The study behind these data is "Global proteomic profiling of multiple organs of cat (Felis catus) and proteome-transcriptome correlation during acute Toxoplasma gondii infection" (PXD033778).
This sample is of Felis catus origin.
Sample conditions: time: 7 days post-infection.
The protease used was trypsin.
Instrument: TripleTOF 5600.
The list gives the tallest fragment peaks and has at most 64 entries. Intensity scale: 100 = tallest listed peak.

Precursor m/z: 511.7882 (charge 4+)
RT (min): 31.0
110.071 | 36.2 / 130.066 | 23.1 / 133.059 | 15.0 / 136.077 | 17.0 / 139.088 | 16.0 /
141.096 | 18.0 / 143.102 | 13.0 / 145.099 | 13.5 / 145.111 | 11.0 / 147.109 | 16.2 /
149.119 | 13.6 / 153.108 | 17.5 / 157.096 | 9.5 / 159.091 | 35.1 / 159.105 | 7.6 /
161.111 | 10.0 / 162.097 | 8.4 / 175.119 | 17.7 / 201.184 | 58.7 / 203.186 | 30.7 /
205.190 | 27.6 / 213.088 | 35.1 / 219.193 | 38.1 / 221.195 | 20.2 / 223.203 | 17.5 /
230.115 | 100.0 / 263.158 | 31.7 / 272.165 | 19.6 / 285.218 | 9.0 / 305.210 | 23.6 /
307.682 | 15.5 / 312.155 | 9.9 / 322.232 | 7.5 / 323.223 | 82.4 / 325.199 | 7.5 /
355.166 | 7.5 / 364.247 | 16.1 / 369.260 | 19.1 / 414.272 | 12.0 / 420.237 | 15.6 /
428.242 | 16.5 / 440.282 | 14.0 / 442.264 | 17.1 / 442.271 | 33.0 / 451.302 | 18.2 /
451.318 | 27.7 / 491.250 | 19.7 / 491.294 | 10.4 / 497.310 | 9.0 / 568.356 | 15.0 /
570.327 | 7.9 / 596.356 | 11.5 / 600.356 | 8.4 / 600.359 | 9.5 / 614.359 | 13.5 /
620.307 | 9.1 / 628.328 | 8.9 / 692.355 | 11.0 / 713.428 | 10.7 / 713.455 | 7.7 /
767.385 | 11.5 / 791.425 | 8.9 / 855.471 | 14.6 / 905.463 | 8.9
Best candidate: (itraq8)-WHLNPVDQEAVK(itraq8), 0.90
Modified residues: an iTRAQ 8-plex tag on the N-terminus and an iTRAQ 8-plex tag on K12; Calculated mass: 2043.1363 Da; Mass error: -6.1 ppm; Matched intensity: 15%; Backbone bonds with an ion: 3 of 11; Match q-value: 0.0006; Species: Felis catus; Neutral mass: 2043.124 Da
Peaks accounted for:
ion	m/z
Imm-H	110.07
Imm-W	159.09
intact tag	305.21
b4++	428.24
y1+	451.32
b1+	491.29
a2+	600.36
a3+	713.43
b4+	855.47